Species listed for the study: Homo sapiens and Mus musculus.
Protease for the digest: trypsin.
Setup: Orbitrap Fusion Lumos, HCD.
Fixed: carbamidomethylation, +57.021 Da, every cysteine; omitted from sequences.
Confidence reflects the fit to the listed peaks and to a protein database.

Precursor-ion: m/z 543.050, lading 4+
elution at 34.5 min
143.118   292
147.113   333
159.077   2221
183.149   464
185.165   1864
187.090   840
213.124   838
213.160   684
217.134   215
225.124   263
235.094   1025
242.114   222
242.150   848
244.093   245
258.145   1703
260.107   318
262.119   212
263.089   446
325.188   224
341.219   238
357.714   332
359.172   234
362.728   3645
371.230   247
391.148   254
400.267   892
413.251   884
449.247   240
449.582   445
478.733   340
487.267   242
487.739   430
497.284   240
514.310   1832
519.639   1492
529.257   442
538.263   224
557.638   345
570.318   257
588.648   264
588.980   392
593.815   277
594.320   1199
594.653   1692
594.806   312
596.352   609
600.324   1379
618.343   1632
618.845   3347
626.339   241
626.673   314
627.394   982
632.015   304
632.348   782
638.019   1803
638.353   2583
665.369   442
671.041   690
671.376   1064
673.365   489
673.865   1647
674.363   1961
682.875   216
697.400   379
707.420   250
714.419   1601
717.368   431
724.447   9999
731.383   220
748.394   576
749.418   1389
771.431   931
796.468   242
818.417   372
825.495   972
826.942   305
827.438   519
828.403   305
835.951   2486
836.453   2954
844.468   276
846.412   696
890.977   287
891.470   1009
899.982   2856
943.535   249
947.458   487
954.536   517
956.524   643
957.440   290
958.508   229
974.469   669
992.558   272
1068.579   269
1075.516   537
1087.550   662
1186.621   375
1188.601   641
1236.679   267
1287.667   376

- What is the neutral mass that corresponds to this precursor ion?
  The neutral mass is 2168.171 Da, from (m/z − 1.00728) × 4.

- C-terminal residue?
  Lysine, written K.

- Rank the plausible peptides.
  SAVLQEARVFNETPINPRK
Match probability: 0.99
Alternative assignments: none found

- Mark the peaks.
  y1 at 147.11; b2 at 159.08; VL-CO internal at 185.17; VL internal at 213.16; LQ internal at 242.15; NE internal at 244.09; b3 at 258.15; FN internal at 262.12; PIN internal at 325.19; VLQ internal at 341.22; y6 2+ at 362.73; b4 at 371.23; y3 at 400.27; y7 2+ at 413.25; y4-NH3 at 497.28; y4 at 514.31; y14 3+ at 557.64; y15 3+ at 600.32; y5 at 627.39; y16 3+ at 638.02; y16 3+ isotope at 638.35; y17 3+ at 671.04; y17 3+ isotope at 671.38; y6-NH3 at 707.42; y6 at 724.45; y13 2+ at 771.43; y7 at 825.50; y14-H2O 2+ at 826.94; y14-NH3 2+ at 827.44; y14 2+ at 835.95; y14 2+ isotope at 836.45; y15-H2O 2+ at 890.98; y15-NH3 2+ at 891.47; y15 2+ at 899.98; b9 at 954.54; y16 2+ at 956.52; y9 at 1068.58

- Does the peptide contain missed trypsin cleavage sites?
  The enzyme failed to cut after R8 and R18, giving a count of 2.

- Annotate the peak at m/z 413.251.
  mz=413.251; ion=y7 2+; description=the last 7 residues (TPINPRK), charge 2+

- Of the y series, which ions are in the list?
  y1, y3, y4, y5, y6, y7, y9, y13, y14, y15, y16 and y17.